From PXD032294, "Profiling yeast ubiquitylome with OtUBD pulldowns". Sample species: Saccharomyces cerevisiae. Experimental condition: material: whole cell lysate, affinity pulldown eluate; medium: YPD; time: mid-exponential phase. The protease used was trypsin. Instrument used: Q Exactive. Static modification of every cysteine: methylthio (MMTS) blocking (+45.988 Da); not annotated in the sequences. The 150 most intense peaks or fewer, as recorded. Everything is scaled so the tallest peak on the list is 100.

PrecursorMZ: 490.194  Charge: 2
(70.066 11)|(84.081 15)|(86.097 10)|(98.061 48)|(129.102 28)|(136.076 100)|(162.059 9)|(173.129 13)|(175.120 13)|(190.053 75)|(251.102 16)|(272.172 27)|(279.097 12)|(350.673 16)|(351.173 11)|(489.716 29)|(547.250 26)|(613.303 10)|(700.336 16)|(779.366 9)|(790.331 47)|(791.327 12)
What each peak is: y1 (175.120), y4 (547.250), y6 (790.331), b1 (190.053), a1 (162.059), y6 isotope (791.327)
Best hit: (ac)-M(ox)DQENER (probable, 95%)
Elemental formula: C36H58N12O18S; Calculated mass: 978.3713 Da; Bond coverage: 3 of 6; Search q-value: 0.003; Source protein: DNA-directed RNA polymerases I, II, and III subunit RPABC1 (RPB5, P20434); Protein positions: 1-7; Protein's organism: Saccharomyces cerevisiae; Order not shown by the fragments: D2-Q3, E4-E6